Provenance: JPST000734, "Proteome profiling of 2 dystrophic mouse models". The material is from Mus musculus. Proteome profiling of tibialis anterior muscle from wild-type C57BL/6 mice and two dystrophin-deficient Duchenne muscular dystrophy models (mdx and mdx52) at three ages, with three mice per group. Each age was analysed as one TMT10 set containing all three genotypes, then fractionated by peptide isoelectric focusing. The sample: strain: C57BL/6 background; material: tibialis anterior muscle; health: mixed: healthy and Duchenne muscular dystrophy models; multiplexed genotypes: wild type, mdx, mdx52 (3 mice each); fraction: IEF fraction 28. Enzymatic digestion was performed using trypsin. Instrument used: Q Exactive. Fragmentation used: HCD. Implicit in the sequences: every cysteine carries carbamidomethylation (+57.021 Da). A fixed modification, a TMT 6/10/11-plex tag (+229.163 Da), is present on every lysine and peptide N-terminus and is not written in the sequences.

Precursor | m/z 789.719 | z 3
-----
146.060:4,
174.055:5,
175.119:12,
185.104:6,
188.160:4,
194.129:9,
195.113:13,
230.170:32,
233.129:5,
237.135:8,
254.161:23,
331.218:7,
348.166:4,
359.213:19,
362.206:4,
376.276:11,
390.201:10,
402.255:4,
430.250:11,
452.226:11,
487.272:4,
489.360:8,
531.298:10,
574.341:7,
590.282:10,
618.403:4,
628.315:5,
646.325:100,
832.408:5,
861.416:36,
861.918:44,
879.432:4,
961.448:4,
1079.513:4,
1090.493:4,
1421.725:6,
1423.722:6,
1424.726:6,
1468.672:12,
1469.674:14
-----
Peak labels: 646.325 b4 | 861.918 y14 2+ iso1 | 861.416 y14 2+ | 230.170 intact tag | 254.161 internal PR | 359.213 b1 | 1469.674 y12 iso1 | 175.119 y1 | 1468.672 y12 | 430.250 b2 | 452.226 y3 | 531.298 b3 | 331.218 a1 | 628.315 b4-H2O | 1079.513 y9 | 348.166 y2-NH3 | 879.432 y7 | 402.255 a2
Peptide: EATDPRPYEAENAIESW(kyn)R
Reliability: 90%
Modifications: oxidation to kynurenine on W17 | Formula: C99[13C]4H156N27[15N]O36 | Calculated mass: 2366.1342 Da | Intensity explained: 71% | Cleavages seen: 9 of 17 | From protein: F-actin-capping protein subunit alpha-2 (Capza2, P47754) | Residues: 104-121 | Species: Mus musculus